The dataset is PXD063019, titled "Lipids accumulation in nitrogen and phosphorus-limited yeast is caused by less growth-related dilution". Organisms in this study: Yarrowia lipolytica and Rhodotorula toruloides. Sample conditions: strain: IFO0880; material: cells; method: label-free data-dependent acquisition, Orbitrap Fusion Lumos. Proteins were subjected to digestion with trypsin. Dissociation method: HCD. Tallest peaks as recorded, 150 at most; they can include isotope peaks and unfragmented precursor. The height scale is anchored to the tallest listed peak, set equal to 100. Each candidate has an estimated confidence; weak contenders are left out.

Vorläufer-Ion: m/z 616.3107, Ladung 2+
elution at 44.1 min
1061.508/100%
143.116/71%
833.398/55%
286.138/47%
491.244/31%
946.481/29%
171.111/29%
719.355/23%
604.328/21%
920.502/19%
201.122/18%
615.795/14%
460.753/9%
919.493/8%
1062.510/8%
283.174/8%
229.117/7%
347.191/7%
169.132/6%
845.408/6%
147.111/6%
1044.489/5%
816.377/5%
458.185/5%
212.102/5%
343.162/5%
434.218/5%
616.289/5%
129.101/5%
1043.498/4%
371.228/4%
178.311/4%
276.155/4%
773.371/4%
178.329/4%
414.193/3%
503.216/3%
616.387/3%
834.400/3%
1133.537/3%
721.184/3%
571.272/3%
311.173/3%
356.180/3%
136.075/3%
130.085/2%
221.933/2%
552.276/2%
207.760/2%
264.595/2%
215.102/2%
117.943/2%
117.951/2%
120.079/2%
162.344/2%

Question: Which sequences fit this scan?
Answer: AVDLNDIGSAEK (high, 99%)

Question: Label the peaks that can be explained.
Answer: 129.101 y1-18, 130.085 y1-17, 143.116 a2, 147.111 y1, 171.111 b2, 201.122 internal-DL-28, 215.102 internal-VD, 229.117 internal-DL, 276.155 y2, 286.138 b3, 343.162 internal-DLN, 347.191 y3, 434.218 y4, 458.185 internal-DLND, 491.244 y5, 604.328 y6, 719.355 y7, 816.377 y8-17, 833.398 y8, 834.400 y8 isotope, 946.481 y9, 1043.498 y10-18, 1044.489 y10-17, 1061.508 y10, 1062.510 y10 isotope

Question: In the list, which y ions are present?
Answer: y1, y2, y3, y4, y5, y6, y7, y8, y9 and y10.

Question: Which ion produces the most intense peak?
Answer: m/z 1061.508 is y10: the last 10 residues (DLNDIGSAEK), charge 1+.